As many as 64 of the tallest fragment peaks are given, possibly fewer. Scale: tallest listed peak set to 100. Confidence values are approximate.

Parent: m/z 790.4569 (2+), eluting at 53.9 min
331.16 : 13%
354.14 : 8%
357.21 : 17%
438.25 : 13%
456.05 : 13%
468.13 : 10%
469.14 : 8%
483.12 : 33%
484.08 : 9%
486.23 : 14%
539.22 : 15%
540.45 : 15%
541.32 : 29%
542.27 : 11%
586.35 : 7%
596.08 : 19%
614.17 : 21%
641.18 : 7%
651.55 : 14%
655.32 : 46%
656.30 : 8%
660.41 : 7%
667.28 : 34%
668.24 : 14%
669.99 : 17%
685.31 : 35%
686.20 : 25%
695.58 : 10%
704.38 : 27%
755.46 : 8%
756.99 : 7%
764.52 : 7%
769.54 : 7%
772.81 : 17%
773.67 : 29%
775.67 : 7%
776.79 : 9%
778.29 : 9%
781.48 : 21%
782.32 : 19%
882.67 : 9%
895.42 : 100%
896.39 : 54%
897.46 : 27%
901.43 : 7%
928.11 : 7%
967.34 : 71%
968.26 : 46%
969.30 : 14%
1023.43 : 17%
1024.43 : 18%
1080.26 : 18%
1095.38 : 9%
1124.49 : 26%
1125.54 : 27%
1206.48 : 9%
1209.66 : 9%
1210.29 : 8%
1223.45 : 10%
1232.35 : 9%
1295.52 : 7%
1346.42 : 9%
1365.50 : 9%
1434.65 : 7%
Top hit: ATLGLTQPVNVEPIK
Certainty: near certain, 99%
PTMs: none | Formula: C71H122N18O22 | Error: +0.7 ppm | Intensity explained: 36% | Bond coverage: 6 of 14 | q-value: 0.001 | Measured neutral mass: 1578.899 Da
Fragment assignments: y3 at 357.21, b5-H2O at 438.25, b5 at 456.05, y4-H2O at 468.13, y4 at 486.23, b6-H2O at 539.22, b7-H2O at 667.28, b7 at 685.31, y13(2+) at 704.38, b8-H2O at 764.52, p-H2O(2+) at 781.48, y8 at 895.42, y8 isotope at 896.39, y9 at 1023.43, y10 at 1124.49, b12-NH3 at 1206.48, b12 at 1223.45

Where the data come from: The protein sample was treated with trypsin for digestion. Ions fragmented via CID. Fragment tolerance: 0.5 m/z.